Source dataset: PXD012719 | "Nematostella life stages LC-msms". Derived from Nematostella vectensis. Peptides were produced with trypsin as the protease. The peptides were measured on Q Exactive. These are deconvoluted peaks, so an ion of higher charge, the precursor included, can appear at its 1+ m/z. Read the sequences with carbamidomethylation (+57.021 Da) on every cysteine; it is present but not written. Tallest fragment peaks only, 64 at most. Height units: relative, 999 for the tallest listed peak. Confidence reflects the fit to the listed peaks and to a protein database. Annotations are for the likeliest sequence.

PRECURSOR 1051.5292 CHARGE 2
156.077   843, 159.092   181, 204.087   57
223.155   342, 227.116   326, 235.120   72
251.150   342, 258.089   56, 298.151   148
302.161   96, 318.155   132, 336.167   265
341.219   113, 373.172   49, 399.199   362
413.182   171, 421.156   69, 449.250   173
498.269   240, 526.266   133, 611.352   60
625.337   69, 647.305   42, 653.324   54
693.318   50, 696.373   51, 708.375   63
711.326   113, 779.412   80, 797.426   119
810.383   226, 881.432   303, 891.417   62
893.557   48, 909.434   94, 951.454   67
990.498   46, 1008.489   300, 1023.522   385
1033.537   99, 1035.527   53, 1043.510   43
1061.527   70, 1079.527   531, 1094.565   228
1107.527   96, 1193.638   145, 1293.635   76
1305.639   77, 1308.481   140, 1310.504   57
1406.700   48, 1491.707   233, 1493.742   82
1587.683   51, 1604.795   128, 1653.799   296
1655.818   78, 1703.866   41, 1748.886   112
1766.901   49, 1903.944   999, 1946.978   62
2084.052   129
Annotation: 156.077 (y1 +H), 227.116 (y2 +A), 298.151 (y3 +A), 399.199 (y4 +T), 498.269 (y5 +V), 611.352 (y6 +I), 797.426 (y7 +W), 1023.522 (y9 +PE), 1094.565 (y10 +A), 1193.638 (y11 +V), 1653.799 (y16), 1766.901 (y17 +I), 1903.944 (y18 +H), 336.167 (b3 +TPH), 449.250 (b4 +I), 909.434 (b9), 1008.489 (b10 +V), 1079.527 (b11 +A), 1305.639 (b13 +PE), 653.324 (b13++), 1491.707 (b14 +W), 1604.795 (b15 +I), 1703.866 (b16 +V), 1946.978 (b19 +TAA), 779.412 (y7-H2O), 1748.886 (y17-H2O), 318.155 (b3-H2O), 891.417 (b9-H2O), 990.498 (b10-H2O), 1061.527 (b11-H2O), 881.432 (a9), 223.155 (int HI-CO), 235.120 (int PH), 251.150 (int HI), 413.182 (int PEW), 526.266 (int PEWI), 625.337 (int PEWIV), 159.092 (W immonium)
Potential peptides:
1) TPHICGGSVVAPEWIVTAAH: confident
Modified residues: only the fixed ones
Molecular formula: C94H144N26O27S
Theoretical neutral mass: 2101.0415 Da
Error: +1.1 ppm
Bonds covered: 13 of 19
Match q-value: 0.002
From protein: Peptidase S1 domain-containing protein (NEMVEDRAFT_v1g236044, A7SX50)
Cleavage: one end was not made by the enzyme